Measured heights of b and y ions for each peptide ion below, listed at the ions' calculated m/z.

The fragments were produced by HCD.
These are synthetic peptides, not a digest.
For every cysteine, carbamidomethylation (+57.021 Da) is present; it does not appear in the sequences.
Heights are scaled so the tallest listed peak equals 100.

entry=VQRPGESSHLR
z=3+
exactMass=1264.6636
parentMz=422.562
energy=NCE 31
    ProductMz    norm. int.    assignment
      175.119            14            y1
      192.621             2         b3^2+
      213.135            13         y3^2+
      228.134             4            b2
      241.148             1         b4^2+
      256.651             7         y4^2+
      269.658             1         b5^2+
      288.203             9            y2
      300.167             8         y5^2+
      334.180             5         b6^2+
      364.688             1         y6^2+
      377.696             1         b7^2+
      384.235             3            b3
      393.199             2         y7^2+
      425.262             9            y3
      441.725             6         y8^2+
      489.741             2         b9^2+
      512.294            10            y4
      519.776            30         y9^2+
      538.310             2            b5
      583.805           100        y10^2+
      599.326            12            y5
      667.352            10            b6
      728.369             2            y6
      754.384             4            b7
      785.390             3            y7
      841.416             5            b8
      882.443             9            y8

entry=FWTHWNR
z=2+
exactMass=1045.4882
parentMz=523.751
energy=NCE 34
    ProductMz    norm. int.    assignment
      175.119            34            y1
      289.162            12            y2
      306.654            34         y4^2+
      334.155            16            b2
      357.178            19         y5^2+
      450.217            12         y6^2+
      475.241            44            y3
      612.300            47            y4
      713.348           100            y5
      899.427            19            y6

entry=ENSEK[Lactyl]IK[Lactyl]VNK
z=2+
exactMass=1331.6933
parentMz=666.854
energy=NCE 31
    ProductMz    norm. int.    assignment
      147.113           100            y1
      244.093            28            b2
      261.156            64            y2
      331.125             9            b3
      360.224            32            y3
      437.274             3         y6^2+
      460.167             8            b4
      487.245             1         b7^2+
      560.340            96            y4
      660.284             2            b5
      673.424            33            y5
      773.368             1            b6
      873.540            37            y6
      973.484             2            b7
     1002.583            24            y7
     1072.552            10            b8
     1089.615            27            y8
     1186.595             3            b9

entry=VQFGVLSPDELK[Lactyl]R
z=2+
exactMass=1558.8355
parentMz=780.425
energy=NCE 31
    ProductMz    norm. int.    assignment
      175.119            25            y1
      228.134           100            b2
      375.203            19            b3
      432.224            14            b4
      458.740             3         y7^2+
      488.319             9            y3
      531.293             5            b5
      617.362            20            y4
      644.377             3            b6
      666.862             3        y11^2+
      730.891             1        y12^2+
      828.461             1            b8
      829.441            60            y6
      916.473            67            y7
     1029.557            74            y8
     1128.626            13            y9
     1185.647            36           y10
     1332.716            47           y11

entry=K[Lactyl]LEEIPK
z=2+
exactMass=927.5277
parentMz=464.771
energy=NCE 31
    ProductMz    norm. int.    assignment
      147.113            16            y1
      244.166           100            y2
      286.650             1         b4^2+
      308.171             1         y5^2+
      314.207            20            b2
      357.250             9            y3
      364.713             1         y6^2+
      391.718             1         b6^2+
      443.250            13            b3
      486.292             7            y4
      572.293            24            b4
      615.335            46            y5
      685.377             5            b5
      728.419            22            y6

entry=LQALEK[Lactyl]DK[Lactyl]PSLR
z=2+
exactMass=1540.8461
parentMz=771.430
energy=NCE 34
    ProductMz    norm. int.    assignment
      175.119            28            y1
      242.150            68            b2
      288.203             6            y2
      313.187            55            b3
      375.235             3            y3
      426.271             2            b4
      472.288            52            y4
      672.404            59            y5
      787.431            39            y6
      987.547            52            y7
     1116.589            69            y8
     1229.674            47            y9
     1300.711           100           y10

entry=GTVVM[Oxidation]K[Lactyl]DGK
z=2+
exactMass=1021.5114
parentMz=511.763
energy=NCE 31
    ProductMz    norm. int.    assignment
      147.113            35            y1
      159.076            42            b2
      204.134            66            y2
      258.145            25            b3
      260.142             3         y4^2+
      319.161            34            y3
      357.213             1            b4
      383.194            32         y6^2+
      410.199             6         b7^2+
      432.728             9         y7^2+
      519.277            33            y4
      666.313            88            y5
      704.365             5            b6
      765.381           100            y6
      819.392             1            b7
      864.450            20            y7
      876.413             1            b8

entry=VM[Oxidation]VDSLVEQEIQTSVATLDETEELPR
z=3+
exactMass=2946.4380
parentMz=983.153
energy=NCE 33
    ProductMz    norm. int.    assignment
      175.119            26            y1
      272.172           100            y2
      385.256            24            y3
      514.298            19            y4
      643.341            17            y5
      744.389            38            y6
      873.431            37            y7
      988.458            84            y8
     1101.542            34            y9
     1202.590            52           y10
     1273.627            68           y11
     1372.695            17           y12
     1459.728            12           y13
     1560.775            10           y14
     1688.834             4           y15

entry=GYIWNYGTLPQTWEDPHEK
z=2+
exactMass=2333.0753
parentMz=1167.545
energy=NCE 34
    ProductMz    norm. int.    assignment
      147.113             2            y1
      221.092            20            b2
      276.155             7            y2
      334.176            16            b3
      413.214            15            y3
      510.267           100            y4
      520.255             8            b4
      625.294            10            y5
      634.298             4            b5
      754.337             6            y6
      797.362             6            b6
      940.416            10            y7
     1041.464            11            y8
     1266.575            60           y10
     1379.659             6           y11
     1480.707             4           y12
     1537.728            14           y13
     1700.792             6           y14
     1814.834             3           y15

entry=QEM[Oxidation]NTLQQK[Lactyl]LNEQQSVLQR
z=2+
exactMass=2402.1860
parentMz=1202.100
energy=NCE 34
    ProductMz    norm. int.    assignment
      175.119            93            y1
      258.108            27            b2
      303.178            52            y2
      405.144            25            b3
      416.262            84            y3
      515.330            35            y4
      602.362            71            y5
      730.421            37            y6
      858.479            63            y7
      987.522            47            y8
     1101.565            89            y9
     1214.649           100           y10
     1414.765            74           y11
     1542.823            44           y12
     1670.882            32           y13

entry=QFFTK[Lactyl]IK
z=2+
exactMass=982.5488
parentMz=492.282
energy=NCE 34
    ProductMz    norm. int.    assignment
      147.113            50            y1
      260.197            48            y2
      276.134             8            b2
      460.313            82            y3
      561.361           100            y4
      708.429            91            y5
      855.497            12            y6